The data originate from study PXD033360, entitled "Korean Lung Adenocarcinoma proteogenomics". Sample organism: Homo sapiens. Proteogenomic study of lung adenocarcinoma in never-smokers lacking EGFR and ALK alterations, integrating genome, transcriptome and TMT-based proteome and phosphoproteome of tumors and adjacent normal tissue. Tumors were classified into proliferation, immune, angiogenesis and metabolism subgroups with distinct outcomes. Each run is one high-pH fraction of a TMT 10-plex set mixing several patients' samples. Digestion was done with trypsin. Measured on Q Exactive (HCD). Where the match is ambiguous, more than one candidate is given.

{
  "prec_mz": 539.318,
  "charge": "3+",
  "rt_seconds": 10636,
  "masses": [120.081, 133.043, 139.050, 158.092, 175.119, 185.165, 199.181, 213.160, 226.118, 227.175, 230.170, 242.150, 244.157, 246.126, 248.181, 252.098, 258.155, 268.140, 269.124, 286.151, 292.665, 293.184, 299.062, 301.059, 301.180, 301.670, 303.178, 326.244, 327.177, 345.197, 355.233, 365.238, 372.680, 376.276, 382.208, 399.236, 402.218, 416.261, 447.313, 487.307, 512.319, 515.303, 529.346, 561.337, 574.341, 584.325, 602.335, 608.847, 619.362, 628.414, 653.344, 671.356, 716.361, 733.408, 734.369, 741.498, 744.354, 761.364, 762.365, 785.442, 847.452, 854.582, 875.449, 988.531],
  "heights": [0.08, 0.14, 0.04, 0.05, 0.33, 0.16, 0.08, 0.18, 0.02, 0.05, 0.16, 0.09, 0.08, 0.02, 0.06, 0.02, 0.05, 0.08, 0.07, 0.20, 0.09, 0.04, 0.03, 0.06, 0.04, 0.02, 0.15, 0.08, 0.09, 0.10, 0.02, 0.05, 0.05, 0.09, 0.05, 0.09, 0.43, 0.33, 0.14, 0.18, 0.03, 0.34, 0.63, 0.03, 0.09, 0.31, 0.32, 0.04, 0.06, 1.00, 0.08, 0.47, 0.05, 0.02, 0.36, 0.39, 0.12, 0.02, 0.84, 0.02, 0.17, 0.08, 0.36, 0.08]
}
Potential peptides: {"(tmt)-DGLSC(cam)LIVLLQR": "confident, 99%"}
Elemental formula: C68[13C]4H127N18[15N]O20S; Backbone bonds with an ion: 11 of 11; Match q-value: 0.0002; Organism: Homo sapiens; Precursor neutral mass: 1614.932 Da; Stretches of unproven order: none
Peak annotations: 175.119 (y1); 303.178 (y2); 416.261 (y3); 529.346 (y4); 628.414 (y5); 741.498 (y6); 854.582 (y7); 345.197 (b1); 402.218 (b2); 515.303 (b3); 602.335 (b4); 762.365 (b5); 875.449 (b6); 988.531 (b7); 158.092 (y1-NH3); 286.151 (y2-NH3); 399.236 (y3-NH3); 512.319 (y4-NH3); 584.325 (b4-H2O); 744.354 (b5-H2O); 487.307 (a3); 574.341 (a4); 734.369 (a5); 847.452 (a6); 185.165 (internal IV-CO); 199.181 (internal LI-CO); 213.160 (internal IV); 227.175 (internal LI); 242.150 (internal LQ); 326.244 (internal LIV); 355.233 (internal LLQ); 133.043 (immonium C(cam)); 230.170 (cleaved tag)